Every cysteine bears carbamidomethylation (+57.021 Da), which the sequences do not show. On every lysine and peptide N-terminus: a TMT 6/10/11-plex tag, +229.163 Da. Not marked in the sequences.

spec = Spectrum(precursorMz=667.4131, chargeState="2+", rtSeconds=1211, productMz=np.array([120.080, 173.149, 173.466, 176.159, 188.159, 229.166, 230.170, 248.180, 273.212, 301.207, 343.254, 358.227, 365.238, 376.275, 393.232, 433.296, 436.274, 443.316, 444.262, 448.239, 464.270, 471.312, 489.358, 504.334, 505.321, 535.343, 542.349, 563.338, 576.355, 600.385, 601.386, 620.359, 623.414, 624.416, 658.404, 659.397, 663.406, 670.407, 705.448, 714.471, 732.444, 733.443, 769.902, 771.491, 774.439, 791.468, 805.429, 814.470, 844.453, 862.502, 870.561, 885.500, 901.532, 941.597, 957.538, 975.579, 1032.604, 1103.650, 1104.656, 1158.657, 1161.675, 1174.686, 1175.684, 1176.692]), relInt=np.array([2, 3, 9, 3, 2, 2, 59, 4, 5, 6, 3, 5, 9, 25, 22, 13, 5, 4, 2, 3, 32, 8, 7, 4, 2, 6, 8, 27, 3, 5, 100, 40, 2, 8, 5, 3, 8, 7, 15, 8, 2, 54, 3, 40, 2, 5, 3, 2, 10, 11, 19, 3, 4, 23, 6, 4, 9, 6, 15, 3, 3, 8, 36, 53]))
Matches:
1. YAVGLPAGK - 99%
Modifications: only the fixed ones
Formula: C57[13C]8H106N12[15N]2O15
Share of listed intensity explained: 63%
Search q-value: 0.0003
Protein match: Homoaconitase, mitochondrial (CTHT_0069590, G0SHD0)
Location: 91-99
Order taken from the database: none
Annotated peaks:
230.17	whole tag
365.24	a1
376.28	y1
393.23	b1
433.30	y2
436.27	a2
464.27	b2
504.33	y3
535.34	a3
563.34	b3
601.39	y4
620.36	b4
658.40	p-H2O++
705.45	a5
714.47	y5
733.44	b5
771.49	y6
870.56	y7
901.53	b7
941.60	y8

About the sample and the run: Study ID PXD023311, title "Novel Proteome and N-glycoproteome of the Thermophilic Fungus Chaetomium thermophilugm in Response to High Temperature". The sample was prepared from Thermochaetoides thermophila. Sample conditions: strain: CGMCC 3.17990; material: mycelium; medium: CCM medium; time: 3 days growth; temperature: 30, 50 and 55 °C mixed in one TMT set; fraction: 4. Proteins were proteolysed with trypsin. Instrument = Q Exactive Plus; fragmentation = HCD.